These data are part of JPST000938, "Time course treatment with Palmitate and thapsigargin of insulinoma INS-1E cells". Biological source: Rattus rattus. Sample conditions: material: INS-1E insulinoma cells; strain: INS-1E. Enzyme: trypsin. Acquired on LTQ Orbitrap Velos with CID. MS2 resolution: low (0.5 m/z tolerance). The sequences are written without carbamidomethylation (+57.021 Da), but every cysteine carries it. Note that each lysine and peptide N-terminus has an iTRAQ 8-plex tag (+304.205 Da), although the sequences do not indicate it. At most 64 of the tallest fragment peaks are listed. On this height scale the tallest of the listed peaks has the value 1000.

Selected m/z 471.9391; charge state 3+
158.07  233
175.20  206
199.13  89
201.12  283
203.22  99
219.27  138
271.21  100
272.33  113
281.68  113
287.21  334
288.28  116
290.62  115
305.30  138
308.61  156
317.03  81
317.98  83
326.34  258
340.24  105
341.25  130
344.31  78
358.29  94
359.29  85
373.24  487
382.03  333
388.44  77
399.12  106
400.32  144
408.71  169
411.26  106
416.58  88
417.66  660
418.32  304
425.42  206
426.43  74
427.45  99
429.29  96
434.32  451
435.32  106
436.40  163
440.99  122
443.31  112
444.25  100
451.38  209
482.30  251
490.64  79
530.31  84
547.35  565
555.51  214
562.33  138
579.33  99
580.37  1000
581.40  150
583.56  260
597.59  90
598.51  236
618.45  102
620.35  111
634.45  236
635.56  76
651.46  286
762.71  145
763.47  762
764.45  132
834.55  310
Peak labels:
y1	451.38
y2	580.37
y3	651.46
y6(2+)	490.64
b2	547.35
b3	634.45
b4	763.47
b5	834.55
b5(2+)	417.66
b4-H2O(2+)	373.24
b4(2+) or y4-H2O(2+)	382.03
b1 or y5(2+)	434.32
y2 iso1	581.40
b3 iso1	635.56
b4 iso1	764.45
ID: ELSEAEK (near certain, 98%)
Formula: C47[13C]14H104N14[15N]2O21
Calculated monoisotopic mass: 1412.7972 Da
Cleavages seen: 6 of 6
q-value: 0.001
Measured neutral mass: 1412.795 Da